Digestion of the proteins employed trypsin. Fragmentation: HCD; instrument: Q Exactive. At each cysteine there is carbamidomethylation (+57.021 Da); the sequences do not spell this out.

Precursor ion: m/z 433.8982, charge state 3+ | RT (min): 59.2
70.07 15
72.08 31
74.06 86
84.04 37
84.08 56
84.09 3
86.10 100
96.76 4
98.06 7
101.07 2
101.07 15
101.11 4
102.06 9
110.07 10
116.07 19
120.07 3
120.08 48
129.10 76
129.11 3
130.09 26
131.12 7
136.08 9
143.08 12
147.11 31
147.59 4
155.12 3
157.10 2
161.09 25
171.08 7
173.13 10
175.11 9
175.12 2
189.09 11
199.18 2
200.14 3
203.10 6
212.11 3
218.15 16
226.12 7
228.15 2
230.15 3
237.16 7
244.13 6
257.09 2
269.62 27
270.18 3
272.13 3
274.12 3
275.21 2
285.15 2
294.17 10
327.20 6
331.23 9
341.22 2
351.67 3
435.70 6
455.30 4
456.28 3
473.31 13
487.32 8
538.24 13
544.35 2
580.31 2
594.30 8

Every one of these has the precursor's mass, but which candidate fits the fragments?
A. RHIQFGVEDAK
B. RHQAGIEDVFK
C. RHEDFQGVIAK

Selected: C, RHEDFQGVIAK. Count the b and y ions that match: 5 for A, 4 for B and 11 for C.

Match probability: 0.99
Identified fragments: 147.11 is y1 | 74.06 is y1++ | 218.15 is y2 | 331.23 is y3 | 487.32 is y5 | 294.17 is b2 | 147.59 is b2++ | 212.11 is b3++ | 538.24 is b4 | 269.62 is b4++ | 435.70 is b7++ | 129.10 is y1-H2O | 130.09 is y1-NH3 | 200.14 is y2-H2O | 101.07 is y2-NH3++ | 203.10 is b3-H2O++ | 129.11 is a1 | 157.10 is int. GV | 270.18 is int. GVI | 285.15 is int. QGV | 341.22 is int. GVIA | 72.08 is immonium V | 84.04 is immonium E-H2O | 84.08 is immonium K-NH3 | 86.10 is immonium L/I | 101.07 is immonium Q | 101.11 is immonium K | 102.06 is immonium E | 110.07 is immonium H | 120.08 is immonium F